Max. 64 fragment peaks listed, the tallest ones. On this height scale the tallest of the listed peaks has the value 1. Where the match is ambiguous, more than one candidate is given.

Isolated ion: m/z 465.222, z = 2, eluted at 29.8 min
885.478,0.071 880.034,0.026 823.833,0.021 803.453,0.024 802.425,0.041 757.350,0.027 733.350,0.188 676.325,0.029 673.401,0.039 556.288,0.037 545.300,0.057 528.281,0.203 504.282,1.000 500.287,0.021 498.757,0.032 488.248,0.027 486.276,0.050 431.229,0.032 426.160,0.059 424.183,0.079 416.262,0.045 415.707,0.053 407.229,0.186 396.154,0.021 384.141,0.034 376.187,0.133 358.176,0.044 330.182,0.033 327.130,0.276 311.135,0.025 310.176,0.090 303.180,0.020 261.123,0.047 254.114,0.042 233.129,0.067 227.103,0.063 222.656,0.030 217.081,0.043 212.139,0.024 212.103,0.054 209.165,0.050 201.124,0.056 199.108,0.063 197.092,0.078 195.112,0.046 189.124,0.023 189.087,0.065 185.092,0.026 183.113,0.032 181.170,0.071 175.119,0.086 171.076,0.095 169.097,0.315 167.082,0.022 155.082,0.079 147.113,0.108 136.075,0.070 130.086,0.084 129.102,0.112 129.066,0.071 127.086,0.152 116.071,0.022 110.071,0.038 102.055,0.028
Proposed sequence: (ac)-GPGGDPPYK
Estimated confidence: 99%
PTMs: acetylation on the N-terminus
Formula: C42H60N10O14
Explained intensity: 63%
Backbone bonds with an ion: 8 of 8
Identified fragments:
- PG-CO internal, 127.09
- y1-H2O, 129.10
- y1-NH3, 130.09
- imm. Y, 136.08
- y1, 147.11
- PG internal, 155.08
- a2, 169.10
- PP internal, 195.11
- b2, 197.09
- PGG internal, 212.10
- PY-CO internal, 233.13
- b3, 254.11
- PY internal, 261.12
- y2, 310.18
- b4, 311.14
- PGGD internal, 327.13
- y7-H2O++, 358.18
- y3, 407.23
- y8++, 415.71
- PGGDP internal, 424.18
- b5, 426.16
- y4, 504.28
- y6, 676.33
- y7, 733.35

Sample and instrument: The sample was taken from Homo sapiens. The protease used was trypsin. Fragmentation was carried out by HCD.